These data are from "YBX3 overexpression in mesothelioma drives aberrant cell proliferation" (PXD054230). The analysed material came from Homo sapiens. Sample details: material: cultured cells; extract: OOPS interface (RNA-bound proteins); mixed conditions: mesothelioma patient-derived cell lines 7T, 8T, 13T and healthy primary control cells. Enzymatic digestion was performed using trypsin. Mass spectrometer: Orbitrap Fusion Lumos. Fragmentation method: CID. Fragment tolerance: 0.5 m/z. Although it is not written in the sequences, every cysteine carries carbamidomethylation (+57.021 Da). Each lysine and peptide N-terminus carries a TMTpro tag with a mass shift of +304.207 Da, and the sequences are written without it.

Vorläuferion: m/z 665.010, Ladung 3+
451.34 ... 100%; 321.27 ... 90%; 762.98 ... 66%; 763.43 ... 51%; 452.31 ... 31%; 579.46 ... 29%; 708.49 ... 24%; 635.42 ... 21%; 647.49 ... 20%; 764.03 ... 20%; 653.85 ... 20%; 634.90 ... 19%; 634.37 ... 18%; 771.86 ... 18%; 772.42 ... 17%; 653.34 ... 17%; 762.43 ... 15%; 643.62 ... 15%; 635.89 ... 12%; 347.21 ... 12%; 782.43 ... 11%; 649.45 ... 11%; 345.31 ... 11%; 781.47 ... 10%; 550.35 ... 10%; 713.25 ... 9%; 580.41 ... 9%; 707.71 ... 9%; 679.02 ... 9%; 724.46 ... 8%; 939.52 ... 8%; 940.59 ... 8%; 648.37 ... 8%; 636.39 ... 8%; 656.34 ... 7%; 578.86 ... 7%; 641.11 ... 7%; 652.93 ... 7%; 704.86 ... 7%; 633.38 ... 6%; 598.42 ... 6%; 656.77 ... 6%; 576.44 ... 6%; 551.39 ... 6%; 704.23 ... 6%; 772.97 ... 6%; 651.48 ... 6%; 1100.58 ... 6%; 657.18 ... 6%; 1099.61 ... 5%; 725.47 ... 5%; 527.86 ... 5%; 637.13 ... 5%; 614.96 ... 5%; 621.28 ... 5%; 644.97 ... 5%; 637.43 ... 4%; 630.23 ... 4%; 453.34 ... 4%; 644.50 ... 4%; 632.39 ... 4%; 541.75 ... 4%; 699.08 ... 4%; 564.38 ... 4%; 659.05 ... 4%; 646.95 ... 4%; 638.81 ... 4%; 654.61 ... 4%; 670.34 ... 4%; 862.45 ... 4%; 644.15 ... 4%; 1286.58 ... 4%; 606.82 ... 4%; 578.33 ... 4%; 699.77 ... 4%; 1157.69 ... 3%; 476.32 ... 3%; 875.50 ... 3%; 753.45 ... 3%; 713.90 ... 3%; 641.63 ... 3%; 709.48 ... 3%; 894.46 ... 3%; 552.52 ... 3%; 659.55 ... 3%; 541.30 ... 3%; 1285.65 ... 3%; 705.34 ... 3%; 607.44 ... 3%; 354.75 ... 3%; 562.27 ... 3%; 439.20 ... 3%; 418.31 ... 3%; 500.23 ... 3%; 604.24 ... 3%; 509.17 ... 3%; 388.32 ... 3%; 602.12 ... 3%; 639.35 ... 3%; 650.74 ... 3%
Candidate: SEIFGTCGEEQK - firm, 99%
Mods: only the fixed ones | Molecular formula: C73[13C]14H139N17[15N]4O29S | Explained intensity: 36% | Bonds covered: 8 of 11 | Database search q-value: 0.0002 | Taxon: Homo sapiens
Interpreted peaks: y1 (451.34) | y1 isotope (452.31) | y6 2+ (527.86) | b7 2+ (550.35) | y7 2+ (578.33) | y2 (579.46) | y2 isotope (580.41) | y8 2+ (606.82) | b3 (634.37) | b9 2+ (643.62) | b10 2+ (707.71) | y3 (708.49) | y3 isotope (709.48) | b11-H2O 2+ (762.98) | b11 2+ (771.86) | b4 (781.47) | y5 (894.46) | b6 (939.52) | b7 (1099.61) | b9 (1285.65)